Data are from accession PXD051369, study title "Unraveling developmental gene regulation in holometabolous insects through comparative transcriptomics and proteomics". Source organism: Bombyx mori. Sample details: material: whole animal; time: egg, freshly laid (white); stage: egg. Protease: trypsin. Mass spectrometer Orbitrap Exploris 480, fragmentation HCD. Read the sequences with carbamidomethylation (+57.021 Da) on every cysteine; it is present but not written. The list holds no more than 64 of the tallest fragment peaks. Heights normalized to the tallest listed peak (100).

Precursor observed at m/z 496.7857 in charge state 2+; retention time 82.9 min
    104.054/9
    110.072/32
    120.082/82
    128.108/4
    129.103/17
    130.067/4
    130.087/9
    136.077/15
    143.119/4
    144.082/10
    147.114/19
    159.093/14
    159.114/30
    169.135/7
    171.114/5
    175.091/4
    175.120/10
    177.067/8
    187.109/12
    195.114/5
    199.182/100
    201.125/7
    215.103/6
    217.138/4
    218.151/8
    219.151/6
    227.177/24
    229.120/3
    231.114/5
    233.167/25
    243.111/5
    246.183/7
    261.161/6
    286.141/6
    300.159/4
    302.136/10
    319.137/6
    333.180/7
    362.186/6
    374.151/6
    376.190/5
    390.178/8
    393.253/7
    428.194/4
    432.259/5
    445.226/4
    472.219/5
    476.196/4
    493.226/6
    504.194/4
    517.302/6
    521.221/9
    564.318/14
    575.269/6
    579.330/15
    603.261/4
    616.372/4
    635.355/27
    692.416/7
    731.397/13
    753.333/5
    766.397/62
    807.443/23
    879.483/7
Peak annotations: 147.114 (y1 +K) | 246.183 (y2 +V) | 393.253 (y3 +F) | 564.318 (y5 +GN) | 635.355 (y6 +A) | 766.397 (y7 +M) | 879.483 (y8 +I) | 227.177 (b2 +LI) | 129.103 (y1-H2O) | 130.087 (y1-NH3) | 199.182 (a2) | 243.111 (int(AGN)) | 374.151 (int(MAGN)) | 390.178 (int(AGNF)) | 104.054 (imm M) | 120.082 (imm F)
Shortlist: {"LIMAGNFVK": "firm"}
PTMs: none | Molecular formula: C46H77N11O11S | Theoretical neutral mass: 991.5525 Da | Mass error: +4.4 ppm | Matched intensity: 50% | Observed mass: 991.557 Da